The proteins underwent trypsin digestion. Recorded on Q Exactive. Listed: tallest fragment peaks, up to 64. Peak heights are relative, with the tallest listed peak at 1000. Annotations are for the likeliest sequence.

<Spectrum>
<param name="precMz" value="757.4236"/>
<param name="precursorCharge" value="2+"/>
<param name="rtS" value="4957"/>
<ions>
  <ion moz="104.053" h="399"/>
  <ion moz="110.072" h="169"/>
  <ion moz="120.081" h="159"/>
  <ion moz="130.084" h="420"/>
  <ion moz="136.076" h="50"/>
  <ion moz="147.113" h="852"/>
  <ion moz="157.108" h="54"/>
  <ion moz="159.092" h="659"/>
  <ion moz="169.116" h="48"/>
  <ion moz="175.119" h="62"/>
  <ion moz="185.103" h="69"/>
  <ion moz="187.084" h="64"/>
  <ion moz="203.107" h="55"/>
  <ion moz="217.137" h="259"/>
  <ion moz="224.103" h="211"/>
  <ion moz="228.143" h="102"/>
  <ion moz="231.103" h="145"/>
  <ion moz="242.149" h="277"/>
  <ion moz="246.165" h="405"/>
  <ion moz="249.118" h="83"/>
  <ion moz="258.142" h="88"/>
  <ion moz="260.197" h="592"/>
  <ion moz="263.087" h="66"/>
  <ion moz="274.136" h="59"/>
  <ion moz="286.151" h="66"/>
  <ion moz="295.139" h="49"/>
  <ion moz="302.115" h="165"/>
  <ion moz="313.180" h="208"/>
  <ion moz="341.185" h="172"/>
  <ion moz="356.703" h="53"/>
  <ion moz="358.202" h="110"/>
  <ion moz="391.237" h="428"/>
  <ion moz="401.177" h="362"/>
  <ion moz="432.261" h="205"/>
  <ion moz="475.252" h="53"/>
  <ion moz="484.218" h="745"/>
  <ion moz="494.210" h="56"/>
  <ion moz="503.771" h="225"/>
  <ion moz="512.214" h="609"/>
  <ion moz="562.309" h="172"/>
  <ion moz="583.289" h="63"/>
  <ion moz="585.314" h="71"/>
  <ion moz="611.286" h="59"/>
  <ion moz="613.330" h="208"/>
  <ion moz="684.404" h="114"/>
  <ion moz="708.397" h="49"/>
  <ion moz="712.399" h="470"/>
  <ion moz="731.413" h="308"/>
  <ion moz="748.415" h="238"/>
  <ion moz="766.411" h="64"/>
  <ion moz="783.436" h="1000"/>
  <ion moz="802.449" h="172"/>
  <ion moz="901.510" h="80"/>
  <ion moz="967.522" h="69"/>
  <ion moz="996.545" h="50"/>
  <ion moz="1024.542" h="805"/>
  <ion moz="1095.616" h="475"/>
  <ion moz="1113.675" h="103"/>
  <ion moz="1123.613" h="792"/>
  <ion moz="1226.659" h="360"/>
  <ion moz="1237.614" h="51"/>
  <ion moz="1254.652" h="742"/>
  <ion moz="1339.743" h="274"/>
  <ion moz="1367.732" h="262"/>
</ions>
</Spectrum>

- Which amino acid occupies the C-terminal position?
  Lysine, written K.

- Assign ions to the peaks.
  783.436: b7
147.113: y1
1024.542: b10
1123.613: b11
1254.652: b12
260.197: y2
1095.616: a11
712.399: b6
391.237: y3
130.084: y1-NH3
104.053: Imm-M
401.177: b3
1226.659: a12
731.413: y7
1339.743: a13
1367.732: b13
748.415: precursor-H2O++
503.771: b10-H2O++
613.330: b5
341.185: internal-PSGV
562.309: b11++
802.449: y8
684.404: a6
1113.675: y11
901.510: y9
967.522: b9
286.151: b2
766.411: b7-NH3
1237.614: b12-NH3
996.545: a10

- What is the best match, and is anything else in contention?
  REDLVVAPSGVMLK 99%

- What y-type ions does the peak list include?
  y1, y2, y3, y7, y8, y9 and y11.

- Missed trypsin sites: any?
  Yes, 1: after R1.